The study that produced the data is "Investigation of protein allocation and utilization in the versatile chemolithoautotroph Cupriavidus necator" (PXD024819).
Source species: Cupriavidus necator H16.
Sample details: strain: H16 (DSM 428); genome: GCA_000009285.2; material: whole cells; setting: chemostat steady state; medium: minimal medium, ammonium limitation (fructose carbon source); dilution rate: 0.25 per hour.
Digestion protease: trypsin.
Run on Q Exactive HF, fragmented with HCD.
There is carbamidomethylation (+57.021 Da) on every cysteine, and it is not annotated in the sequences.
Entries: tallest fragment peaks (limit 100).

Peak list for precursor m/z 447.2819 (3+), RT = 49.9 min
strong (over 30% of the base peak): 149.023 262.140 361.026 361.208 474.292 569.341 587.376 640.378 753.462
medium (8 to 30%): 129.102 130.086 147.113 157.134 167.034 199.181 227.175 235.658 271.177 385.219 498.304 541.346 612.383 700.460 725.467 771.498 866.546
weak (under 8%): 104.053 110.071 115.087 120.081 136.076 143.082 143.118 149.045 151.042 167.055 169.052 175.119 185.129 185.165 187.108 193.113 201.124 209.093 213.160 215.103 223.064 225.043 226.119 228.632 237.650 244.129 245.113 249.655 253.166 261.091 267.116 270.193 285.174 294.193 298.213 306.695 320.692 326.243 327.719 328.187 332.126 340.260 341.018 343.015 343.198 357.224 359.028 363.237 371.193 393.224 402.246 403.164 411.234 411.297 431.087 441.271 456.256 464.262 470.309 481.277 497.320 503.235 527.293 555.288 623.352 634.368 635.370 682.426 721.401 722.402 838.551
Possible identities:
1. IRDIAALLLVDK: 0.99
Error: +0.3 ppm; Backbone bonds with an ion: 10 of 11; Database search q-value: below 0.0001; Neutral mass: 1338.824 Da; Order not fixed by the main ion series: I1-R2
Fragment ions: y1 (147.11), y2 (262.14), y3 (361.21), y4 (474.29), y4^2 (237.65), y5 (587.38), y5^2 (294.19), y6 (700.46), y7 (771.50), b2 (270.19), b3 (385.22), b3^2 (193.11), b4 (498.30), b4^2 (249.66), b5 (569.34), b5^2 (285.17), b6 (640.38), b6^2 (320.69), b7 (753.46), b8 (866.55), y1-18 (129.10), y1-17 (130.09), y2-18 (244.13), y2-17 (245.11), y3-18 (343.20), b2-17 (253.17), b4-17 (481.28), b6-17 (623.35), a3 (357.22), a4 (470.31), a5 (541.35), a6 (612.38), a7 (725.47), a8 (838.55), internal AA-28 (115.09), internal AA (143.08), internal IA-28 (157.13), internal IA (185.13), internal LV-28 (185.17), internal VD-28 (187.11), internal LL-28 (199.18), internal LV (213.16), internal VD (215.10), internal LL (227.18), internal ALL (298.21), internal LLV (326.24), internal LVD (328.19), internal LLL (340.26), internal DIAA (371.19), internal ALLL (411.30), internal LLVD (441.27), internal RDIA (456.26)